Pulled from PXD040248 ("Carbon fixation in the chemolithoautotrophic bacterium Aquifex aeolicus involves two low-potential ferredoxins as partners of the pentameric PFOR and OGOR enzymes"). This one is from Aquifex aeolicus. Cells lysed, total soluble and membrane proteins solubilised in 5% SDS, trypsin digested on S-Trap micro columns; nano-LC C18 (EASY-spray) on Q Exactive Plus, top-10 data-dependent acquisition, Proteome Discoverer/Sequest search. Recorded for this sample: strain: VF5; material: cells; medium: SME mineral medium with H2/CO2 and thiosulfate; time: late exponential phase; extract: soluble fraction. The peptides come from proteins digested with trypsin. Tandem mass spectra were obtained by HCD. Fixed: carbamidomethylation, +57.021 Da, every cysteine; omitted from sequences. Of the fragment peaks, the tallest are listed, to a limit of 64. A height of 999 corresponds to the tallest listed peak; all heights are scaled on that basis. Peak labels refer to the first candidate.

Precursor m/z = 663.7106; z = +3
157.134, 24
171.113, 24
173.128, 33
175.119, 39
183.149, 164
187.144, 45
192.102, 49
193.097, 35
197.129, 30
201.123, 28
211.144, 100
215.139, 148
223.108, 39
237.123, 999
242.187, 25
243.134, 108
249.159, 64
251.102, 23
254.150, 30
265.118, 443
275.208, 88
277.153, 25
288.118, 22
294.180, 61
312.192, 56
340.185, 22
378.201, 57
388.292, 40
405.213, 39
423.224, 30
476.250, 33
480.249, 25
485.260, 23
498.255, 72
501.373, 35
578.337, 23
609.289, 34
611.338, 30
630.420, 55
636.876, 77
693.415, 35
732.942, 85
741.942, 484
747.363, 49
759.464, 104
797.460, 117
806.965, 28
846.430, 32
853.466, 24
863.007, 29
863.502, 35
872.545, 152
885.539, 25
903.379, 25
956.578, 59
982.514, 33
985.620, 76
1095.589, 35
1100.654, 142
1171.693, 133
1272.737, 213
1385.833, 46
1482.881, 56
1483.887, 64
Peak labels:
275.21	y(2)+ +KK
388.29	y(3)+ +I
501.37	y(4)+ +I
630.42	y(5)+ +E
759.46	y(6)+ +E
872.55	y(7)+ +L
985.62	y(8)+ +I
1100.65	y(9)+ +D
1171.69	y(10)+ +A
1272.74	y(11)+ +T
636.88	y(11)++
1385.83	y(12)+ +L
693.42	y(12)++
1482.88	y(13)+ +P
741.94	y(13)++
863.01	y(15)++ +IE
265.12	b(2)+ +TY
378.20	b(3)+ +I
732.94	y(13)-H2O++
797.46	y(14)-H2O++
237.12	a(2)+
183.15	internal PL-CO
187.14	internal LT-CO
197.13	internal LT-H2O
211.14	internal PL
215.14	internal LT
242.19	internal IK
243.13	internal IE
249.16	internal YI-CO
277.15	internal YI
288.12	internal TAD
294.18	internal PLT-H2O
312.19	internal PLT
340.19	internal IEP
485.26	internal ILEE
498.26	internal PLTAD
611.34	internal PLTADI
863.50	y(15)++ 13C
1483.89	y(13)+ 13C
First choice: TYIEPLTADILEEIIKK
Conf.: 99%
Competing matches: nothing close
Mods: none
Mass error: +0.9 ppm
Matched intensity: 85%
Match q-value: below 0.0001
Protein: Carbamoyl phosphate synthase large chain, N-terminal section (carB1, O67869)
Location: 64-80
Taxon: Aquifex aeolicus
Observed mass: 1988.110 Da